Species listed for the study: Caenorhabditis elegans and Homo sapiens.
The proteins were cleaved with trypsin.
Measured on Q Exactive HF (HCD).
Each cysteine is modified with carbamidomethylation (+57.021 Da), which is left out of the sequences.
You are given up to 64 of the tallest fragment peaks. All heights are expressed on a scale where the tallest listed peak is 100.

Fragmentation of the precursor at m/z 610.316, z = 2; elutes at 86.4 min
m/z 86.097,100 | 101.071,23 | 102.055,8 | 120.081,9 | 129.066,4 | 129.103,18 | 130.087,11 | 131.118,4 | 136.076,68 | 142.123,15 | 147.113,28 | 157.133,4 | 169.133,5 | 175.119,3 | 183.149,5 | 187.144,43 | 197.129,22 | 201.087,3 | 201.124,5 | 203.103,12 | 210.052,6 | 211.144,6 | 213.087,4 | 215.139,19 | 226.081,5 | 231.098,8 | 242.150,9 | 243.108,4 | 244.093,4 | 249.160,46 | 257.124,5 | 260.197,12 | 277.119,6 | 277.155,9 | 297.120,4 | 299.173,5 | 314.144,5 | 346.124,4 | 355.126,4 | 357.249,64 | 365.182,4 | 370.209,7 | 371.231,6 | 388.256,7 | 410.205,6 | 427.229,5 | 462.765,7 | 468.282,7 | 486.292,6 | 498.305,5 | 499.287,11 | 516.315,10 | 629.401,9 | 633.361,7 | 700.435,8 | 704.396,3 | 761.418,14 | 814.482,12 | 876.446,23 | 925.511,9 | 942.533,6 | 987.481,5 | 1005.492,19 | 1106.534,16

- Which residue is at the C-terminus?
  K (lysine).

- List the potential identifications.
  - ITEDGAFEPLK (99%)

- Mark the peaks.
  immonium L/I	86.097
internal GA-CO	101.071
immonium E	102.055
immonium F	120.081
internal GA	129.066
y1-H2O+	129.103
y1-NH3+	130.087
y1+	147.113
internal PL-CO	183.149
a2+	187.144
b2-H2O+	197.129
internal TE-CO	203.103
internal PL	211.144
internal TE-H2O	213.087
b2+	215.139
internal TE	231.098
internal DGA	244.093
y2+	260.197
internal FE	277.119
internal TED	346.124
y3+	357.249
y4-H2O+	468.282
y4+	486.292
y5+	633.361
y6+	704.396
y7+	761.418
y8+	876.446
y9-H2O+	987.481
y9+	1005.492
y10+	1106.534
Further peaks fit a co-eluting peptide: YLQNAIQQLK, charge 2, m/z 609.85; its peaks: b2+ 277.155, y3+ 388.256, y4+ 516.315, y5+ 629.401, y6+ 700.435, y7+ 814.482, y8+ 942.533